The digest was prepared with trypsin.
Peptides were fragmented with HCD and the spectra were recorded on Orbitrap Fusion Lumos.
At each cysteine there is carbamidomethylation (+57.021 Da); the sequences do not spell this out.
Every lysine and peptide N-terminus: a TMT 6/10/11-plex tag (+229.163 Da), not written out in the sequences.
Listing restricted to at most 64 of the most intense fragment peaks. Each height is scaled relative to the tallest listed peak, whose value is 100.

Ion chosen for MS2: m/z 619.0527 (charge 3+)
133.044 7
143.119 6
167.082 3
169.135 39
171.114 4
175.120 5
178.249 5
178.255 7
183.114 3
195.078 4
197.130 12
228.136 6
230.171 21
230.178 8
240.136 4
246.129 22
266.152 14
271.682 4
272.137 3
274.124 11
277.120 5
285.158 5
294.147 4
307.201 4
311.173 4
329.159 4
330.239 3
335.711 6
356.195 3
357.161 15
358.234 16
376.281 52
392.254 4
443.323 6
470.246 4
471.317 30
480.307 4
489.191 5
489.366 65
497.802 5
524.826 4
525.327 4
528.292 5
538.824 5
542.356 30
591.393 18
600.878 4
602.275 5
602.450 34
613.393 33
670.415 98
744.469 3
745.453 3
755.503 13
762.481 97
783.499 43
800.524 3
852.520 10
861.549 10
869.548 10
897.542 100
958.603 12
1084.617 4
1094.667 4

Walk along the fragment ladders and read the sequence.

Precursor m/z 619.0527 at 3+ works out to 1854.136 Da neutral mass.

y series, read from the C-terminus, beginning at water plus a proton (19.018):
y1 376.281: +357.263 = K(+229.16)
y2 489.366: +113.085 = L/I
y3 602.450: +113.084 = L/I
y4 762.481: +160.031 = C(+57.02)
y5 861.549: +99.068 = V
y6 958.603: +97.054 = P
Last y -> MH+ (whole peptide): 896.54 = a gap, not read here

b series, read from the N-terminus, beginning at a proton (1.007):
b1 358.234: +357.227 = Q with the terminal +229.16
b2 471.317: +113.083 = L/I
b3 542.356: +71.039 = A
b4 613.393: +71.037 = A
b5 670.415: +57.022 = G
b6 783.499: +113.084 = L/I
b7 897.542: +114.043 = N

The spectrum matches QIAAGLNPVCLIK, whose calculated mass is 1854.117 Da. Telling L from I takes more than these masses.

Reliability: 99%
Fragment assignments: imm(C(cam)) = 133.044, int. GL-28 = 143.119, int. PV-28 = 169.135, int. GL = 171.114, int. PV = 197.130, int. LN = 228.136, cleaved tag = 230.171, int. CL-28 = 246.129, int. CL = 274.124, int. GLN = 285.158, int. NPV = 311.173, a1 = 330.239, int. AGLN = 356.195, int. PVC = 357.161, b1 = 358.234, y1 = 376.281, a2 = 443.323, int. PVCL = 470.246, b2 = 471.317, y2 = 489.366, b3-17 = 525.327, b3 = 542.356, y3 = 602.450, b4 = 613.393, b5 = 670.415, y4-18 = 744.469, y4-17 = 745.453, a6 = 755.503, y4 = 762.481, b6 = 783.499, y5 = 861.549, a7 = 869.548, b7 = 897.542, y6 = 958.603